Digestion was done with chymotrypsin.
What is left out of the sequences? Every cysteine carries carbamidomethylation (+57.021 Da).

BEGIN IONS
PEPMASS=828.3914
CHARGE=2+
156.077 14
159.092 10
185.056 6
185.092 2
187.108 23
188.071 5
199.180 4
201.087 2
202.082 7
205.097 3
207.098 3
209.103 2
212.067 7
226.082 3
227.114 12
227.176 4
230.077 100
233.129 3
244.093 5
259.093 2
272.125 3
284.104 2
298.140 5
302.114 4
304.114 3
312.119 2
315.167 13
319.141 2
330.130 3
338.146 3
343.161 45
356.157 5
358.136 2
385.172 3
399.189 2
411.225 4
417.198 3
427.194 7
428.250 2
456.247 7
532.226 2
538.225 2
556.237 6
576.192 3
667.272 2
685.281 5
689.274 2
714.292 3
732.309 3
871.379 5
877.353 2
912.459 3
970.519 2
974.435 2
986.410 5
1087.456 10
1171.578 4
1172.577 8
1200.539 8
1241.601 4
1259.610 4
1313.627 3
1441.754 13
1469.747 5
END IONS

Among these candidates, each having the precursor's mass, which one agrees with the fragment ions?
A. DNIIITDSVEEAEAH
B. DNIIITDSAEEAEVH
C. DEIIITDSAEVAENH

Answer: A
How many b and y ions match? 14 for A, 9 for B and 2 for C.

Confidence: 0.99
Peak identities: 230.077 b2+, 343.161 b3+, 187.108 int(SV), 156.077 y1+, 315.167 a3+, 227.114 y2+, 1087.456 y10+, 1200.539 y11+, 456.247 b4+, 427.194 y4+, 212.067 b2-H2O+, 202.082 a2+, 556.237 y5+, 685.281 y6+, 871.379 y8+, 356.157 y3+, 986.410 y9+, 199.180 int(II-CO), 227.176 int(II), 330.130 int(EEA), 338.146 y3-H2O+, 1313.627 y12+, 304.114 int(TDS), 417.198 int(ITDS), 272.125 int(AEA), 201.087 int(EA), 312.119 int(EEA-H2O), 538.225 y5-H2O+, 259.093 int(EE), 667.272 y6-H2O+, 209.103 y2-H2O+, 428.250 a4+